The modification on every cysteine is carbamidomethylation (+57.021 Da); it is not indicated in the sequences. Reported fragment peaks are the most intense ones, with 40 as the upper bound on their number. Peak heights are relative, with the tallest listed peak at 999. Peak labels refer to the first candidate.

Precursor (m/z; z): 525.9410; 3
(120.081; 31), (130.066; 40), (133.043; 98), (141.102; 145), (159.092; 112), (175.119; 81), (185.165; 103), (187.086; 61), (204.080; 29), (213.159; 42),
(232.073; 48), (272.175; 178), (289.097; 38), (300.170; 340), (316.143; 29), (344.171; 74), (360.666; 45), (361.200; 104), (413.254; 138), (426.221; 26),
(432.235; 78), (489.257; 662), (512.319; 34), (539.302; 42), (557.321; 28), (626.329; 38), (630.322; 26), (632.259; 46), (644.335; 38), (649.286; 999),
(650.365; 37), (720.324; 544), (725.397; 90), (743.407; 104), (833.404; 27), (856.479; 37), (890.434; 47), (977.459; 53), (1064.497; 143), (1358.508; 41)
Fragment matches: {"175.119": "y1 +R", "361.200": "y2 +W", "432.235": "y3 +A", "489.257": "y4 +G", "649.286": "y5 +C", "720.324": "y6 +A", "360.666": "y6^2", "833.404": "y7 +L", "890.434": "y8 +G", "977.459": "y9 +S", "1064.497": "y10 +S", "426.221": "y12^3 +LV", "300.170": "b2 +LW", "413.254": "b3 +L", "512.319": "b4 +V", "743.407": "b7 +SSG", "344.171": "y2-NH3", "632.259": "y5-NH3", "725.397": "b7-H2O", "272.175": "a2", "185.165": "LV-CO internal", "204.080": "AC-CO internal", "213.159": "LV internal", "232.073": "AC internal", "289.097": "ACG internal", "133.043": "imm(C(cam))", "159.092": "imm(W)"}
Ranked matches:
#1 LWLVSSGLACGAWR | 99%
Calculated monoisotopic mass: 1574.8028 Da
Precursor mass error: -1.0 ppm
Share of listed intensity explained: 88%
Backbone bonds with an ion: 12 of 13
Order not fixed by the main ion series: L1-W2

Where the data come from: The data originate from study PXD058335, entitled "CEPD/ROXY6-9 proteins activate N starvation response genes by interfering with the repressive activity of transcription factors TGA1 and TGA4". Derived from Arabidopsis thaliana. Experimental condition: strain: Col-0; material: root; treatment: biotin 150 µM, 1 h; extract: streptavidin pull-down of biotinylated proteins. Peptides were produced with trypsin as the protease. The spectra were recorded on Q Exactive HF. Peaks come from MaxQuant's processed lists, in which most multiply charged fragments are given as 1+.